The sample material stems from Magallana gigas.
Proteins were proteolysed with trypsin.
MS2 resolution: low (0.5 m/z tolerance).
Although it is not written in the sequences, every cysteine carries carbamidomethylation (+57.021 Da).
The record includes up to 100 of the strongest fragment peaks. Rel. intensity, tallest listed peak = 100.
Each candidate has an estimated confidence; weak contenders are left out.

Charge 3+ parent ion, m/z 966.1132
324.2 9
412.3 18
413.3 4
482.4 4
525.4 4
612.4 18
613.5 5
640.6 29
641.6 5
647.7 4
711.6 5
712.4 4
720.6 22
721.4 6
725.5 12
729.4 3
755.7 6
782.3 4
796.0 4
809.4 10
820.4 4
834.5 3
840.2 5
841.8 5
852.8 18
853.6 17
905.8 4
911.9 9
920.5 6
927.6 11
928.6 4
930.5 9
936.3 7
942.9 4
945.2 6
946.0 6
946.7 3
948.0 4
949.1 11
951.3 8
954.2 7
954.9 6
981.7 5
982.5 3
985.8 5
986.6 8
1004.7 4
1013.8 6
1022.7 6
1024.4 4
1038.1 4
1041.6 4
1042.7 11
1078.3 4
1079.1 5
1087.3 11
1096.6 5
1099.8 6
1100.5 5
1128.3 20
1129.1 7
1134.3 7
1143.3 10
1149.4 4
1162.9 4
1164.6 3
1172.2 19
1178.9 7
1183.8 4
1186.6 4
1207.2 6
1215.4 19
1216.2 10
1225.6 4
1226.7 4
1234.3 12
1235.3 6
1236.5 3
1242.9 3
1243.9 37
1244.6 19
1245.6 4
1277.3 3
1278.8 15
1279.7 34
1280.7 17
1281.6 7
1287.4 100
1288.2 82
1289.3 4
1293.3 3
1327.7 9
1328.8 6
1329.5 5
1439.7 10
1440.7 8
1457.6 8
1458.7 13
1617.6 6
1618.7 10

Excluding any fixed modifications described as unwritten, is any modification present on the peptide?
No reportable modification.

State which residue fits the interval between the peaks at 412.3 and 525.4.
Gap: 113.1 | Match: leucine or isoleucine (L/I) | Residue mass: 113.1

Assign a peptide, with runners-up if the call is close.
YCSGSSGDICKLECPSNQQLSLPAPK, confident, 99%

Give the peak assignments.
| m/z | ion |
|---|---|
| 412.3 | y4 |
| 525.4 | y5 |
| 612.4 | y6 |
| 725.5 | y7 |
| 981.7 | y9 |
| 1279.7 | y12 |
| 640.6 | y12++ |
| 1439.7 | y13 |
| 1099.8 | y19++ |
| 1128.3 | y20++ |
| 1243.9 | y23++ |
| 1287.4 | y24++ |
| 911.9 | y25+++ |
| 324.2 | b2 |
| 1087.3 | b10 |
| 1457.6 | b13 |
| 729.4 | b13++ |
| 1617.6 | b14 |
| 809.4 | b14++ |
| 1143.3 | b20++ |
| 1186.6 | b21++ |
| 1164.6 | y11-H2O |
| 1234.3 | b22-H2O++ |
| 720.6 | y13++ or b13-H2O++ |
| 1215.4 | b11 or y22++ |
| 413.3 | y4 isotope |
| 613.5 | y6 isotope |
| 1280.7 | y12 isotope |
| 1440.7 | y13 isotope |

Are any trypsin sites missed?
1 found, after K11.

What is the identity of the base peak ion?
Identity of m/z 1287.4: y24++ - the last 24 residues (SGSSGDICKLECPSNQQLSLPAPK), charge 2+.

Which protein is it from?
Neurogenic locus Notch protein (CGI_10012796, K1PXE0), residues 1159 to 1184 (shared; other genes: 1).

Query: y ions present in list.
y4, y5, y6, y7, y9, y12, y13, y19, y20, y23, y24 and y25.